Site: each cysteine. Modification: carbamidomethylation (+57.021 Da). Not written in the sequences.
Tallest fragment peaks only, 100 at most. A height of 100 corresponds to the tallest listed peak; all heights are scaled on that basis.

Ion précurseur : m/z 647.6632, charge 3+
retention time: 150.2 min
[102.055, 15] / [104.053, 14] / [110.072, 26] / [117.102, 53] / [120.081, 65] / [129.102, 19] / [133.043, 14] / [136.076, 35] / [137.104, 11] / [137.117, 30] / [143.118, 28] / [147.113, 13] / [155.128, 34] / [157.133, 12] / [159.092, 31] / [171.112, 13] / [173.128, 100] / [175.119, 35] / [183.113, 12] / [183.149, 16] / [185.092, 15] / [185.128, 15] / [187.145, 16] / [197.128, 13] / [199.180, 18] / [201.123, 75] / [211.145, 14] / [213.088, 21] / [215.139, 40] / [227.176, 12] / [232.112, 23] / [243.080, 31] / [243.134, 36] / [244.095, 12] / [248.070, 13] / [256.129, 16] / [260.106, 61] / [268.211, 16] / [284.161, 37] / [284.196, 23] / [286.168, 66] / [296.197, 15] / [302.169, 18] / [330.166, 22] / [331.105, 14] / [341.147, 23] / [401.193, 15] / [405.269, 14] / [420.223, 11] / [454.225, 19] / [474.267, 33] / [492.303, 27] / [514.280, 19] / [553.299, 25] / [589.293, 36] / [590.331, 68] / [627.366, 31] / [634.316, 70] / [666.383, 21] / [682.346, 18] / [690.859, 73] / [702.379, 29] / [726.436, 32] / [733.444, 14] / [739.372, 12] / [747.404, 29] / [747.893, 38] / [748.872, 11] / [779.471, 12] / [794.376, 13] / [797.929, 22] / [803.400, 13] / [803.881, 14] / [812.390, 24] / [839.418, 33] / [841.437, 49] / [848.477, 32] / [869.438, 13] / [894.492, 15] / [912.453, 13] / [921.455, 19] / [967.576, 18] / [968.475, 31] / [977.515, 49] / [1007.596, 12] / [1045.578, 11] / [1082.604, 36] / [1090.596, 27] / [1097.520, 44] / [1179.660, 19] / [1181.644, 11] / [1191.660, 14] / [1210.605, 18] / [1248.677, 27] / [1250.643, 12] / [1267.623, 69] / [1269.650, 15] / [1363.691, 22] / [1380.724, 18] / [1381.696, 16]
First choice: VCSTLLGLEEHLN[+0.9840]ALDR (prob. 99%)
PTMs: deamidation on N13; Calculated monoisotopic mass: 1939.9673 Da; Error: +0.2 ppm; Explained intensity: 32%; Cleavages seen: 14 of 16; From protein: Triokinase/FMN cyclase (TKFC, Q3LXA3); Measured neutral mass: 1939.968 Da
Peak assignments: 175.119 = y1 +R, 474.267 = y4 +ALD, 589.293 = y5 +N[+0.9840], 702.379 = y6 +L, 420.223 = y7^2 +H, 968.475 = y8 +E, 1097.520 = y9 +E, 1210.605 = y10 +L, 1267.623 = y11 +G, 634.316 = y11^2, 690.859 = y12^2 +L, 747.404 = y13^2 +L, 797.929 = y14^2 +T, 841.437 = y15^2 +S, 921.455 = y16^2 +C, 260.106 = b2 +VC, 1363.691 = y12-NH3, 682.346 = y12-NH3^2, 912.453 = y16-H2O^2, 232.112 = a2, 284.161 = internal STL-H2O, 284.196 = internal LLG, 302.169 = internal STL, 102.055 = Imm-E, 110.072 = Imm-H, 133.043 = Imm-C(cam)

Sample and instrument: The sample originates from Homo sapiens. The sample: material: prostate tissue, FFPE radical prostatectomy; extract: whole cell protein extract, FASP digest; method: super-SILAC spike-in, SAX fractionation, Q Exactive. Digestion enzyme: trypsin. The data were collected using HCD fragmentation.